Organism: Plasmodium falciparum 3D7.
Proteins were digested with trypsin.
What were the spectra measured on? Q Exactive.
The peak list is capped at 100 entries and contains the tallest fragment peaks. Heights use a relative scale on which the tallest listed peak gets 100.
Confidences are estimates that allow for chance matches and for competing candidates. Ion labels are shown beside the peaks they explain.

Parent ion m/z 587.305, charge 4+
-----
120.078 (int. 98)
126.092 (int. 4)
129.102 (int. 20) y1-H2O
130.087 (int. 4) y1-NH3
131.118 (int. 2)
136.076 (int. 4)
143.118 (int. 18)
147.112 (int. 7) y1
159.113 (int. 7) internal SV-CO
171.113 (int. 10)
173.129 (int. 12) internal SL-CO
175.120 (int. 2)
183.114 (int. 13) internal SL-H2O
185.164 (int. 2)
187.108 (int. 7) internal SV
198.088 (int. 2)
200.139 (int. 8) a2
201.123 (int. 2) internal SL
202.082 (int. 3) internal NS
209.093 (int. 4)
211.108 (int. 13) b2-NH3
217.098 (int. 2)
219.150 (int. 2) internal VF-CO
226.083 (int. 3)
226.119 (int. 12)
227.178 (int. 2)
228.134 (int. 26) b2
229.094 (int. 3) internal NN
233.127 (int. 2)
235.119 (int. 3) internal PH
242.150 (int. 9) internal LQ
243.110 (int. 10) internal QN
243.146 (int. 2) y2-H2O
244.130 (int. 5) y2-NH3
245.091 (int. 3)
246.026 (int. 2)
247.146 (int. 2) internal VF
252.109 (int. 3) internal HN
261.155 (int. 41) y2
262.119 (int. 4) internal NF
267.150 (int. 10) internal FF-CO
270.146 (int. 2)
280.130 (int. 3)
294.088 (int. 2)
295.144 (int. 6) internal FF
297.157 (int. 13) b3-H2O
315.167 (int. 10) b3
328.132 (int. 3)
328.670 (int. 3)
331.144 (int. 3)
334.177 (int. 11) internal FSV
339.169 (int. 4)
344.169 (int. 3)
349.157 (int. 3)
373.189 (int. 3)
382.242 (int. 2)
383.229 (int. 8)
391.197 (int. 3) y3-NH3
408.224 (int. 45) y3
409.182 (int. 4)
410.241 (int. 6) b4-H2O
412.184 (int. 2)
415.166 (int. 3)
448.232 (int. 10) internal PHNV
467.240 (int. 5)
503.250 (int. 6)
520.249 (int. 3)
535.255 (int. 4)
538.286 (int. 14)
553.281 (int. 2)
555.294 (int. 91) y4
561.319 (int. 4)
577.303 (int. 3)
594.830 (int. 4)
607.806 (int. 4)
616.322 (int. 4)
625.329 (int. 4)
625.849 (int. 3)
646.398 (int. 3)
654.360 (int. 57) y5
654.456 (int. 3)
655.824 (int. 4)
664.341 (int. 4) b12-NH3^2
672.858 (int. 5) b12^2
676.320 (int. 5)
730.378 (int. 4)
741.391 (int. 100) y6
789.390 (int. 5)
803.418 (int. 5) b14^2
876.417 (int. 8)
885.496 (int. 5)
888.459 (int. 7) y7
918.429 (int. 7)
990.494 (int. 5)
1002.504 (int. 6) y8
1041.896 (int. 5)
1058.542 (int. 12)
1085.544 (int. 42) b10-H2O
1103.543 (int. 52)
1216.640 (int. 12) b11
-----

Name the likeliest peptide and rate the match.
* LNSLNNPHNVLQNFSVFFNK (prob. 99%)

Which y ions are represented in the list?
y1, y2, y3, y4, y5, y6, y7 and y8.